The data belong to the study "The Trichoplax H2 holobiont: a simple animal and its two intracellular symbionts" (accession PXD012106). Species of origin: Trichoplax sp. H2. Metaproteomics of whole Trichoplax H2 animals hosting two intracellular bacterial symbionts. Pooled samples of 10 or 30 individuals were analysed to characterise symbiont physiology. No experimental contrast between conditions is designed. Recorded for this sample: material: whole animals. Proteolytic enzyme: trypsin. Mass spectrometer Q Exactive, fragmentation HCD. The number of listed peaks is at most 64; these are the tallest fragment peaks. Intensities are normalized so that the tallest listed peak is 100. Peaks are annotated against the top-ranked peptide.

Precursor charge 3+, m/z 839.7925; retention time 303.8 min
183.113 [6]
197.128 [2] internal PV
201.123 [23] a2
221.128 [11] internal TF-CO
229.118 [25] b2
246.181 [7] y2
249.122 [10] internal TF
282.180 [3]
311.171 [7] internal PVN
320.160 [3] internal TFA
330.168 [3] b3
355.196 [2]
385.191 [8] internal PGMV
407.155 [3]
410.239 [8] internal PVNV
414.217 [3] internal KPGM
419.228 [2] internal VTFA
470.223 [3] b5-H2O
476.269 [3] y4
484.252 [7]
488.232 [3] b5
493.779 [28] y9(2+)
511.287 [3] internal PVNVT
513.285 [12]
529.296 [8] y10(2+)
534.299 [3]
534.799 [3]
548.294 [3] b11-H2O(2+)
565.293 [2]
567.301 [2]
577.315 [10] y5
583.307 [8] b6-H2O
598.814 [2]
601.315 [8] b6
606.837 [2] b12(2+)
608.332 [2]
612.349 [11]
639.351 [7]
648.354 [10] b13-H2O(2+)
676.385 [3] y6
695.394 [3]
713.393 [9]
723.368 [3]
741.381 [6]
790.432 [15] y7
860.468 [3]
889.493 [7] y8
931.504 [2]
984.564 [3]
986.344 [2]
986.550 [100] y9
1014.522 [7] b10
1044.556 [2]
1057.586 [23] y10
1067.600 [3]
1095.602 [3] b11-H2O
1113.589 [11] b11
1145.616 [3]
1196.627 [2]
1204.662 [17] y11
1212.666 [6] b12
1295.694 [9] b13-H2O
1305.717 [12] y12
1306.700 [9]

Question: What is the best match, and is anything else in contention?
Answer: VETGTIKPGMVVTFAPVNVTTEVK
Conf.: near certain, 99%
Competing matches: none found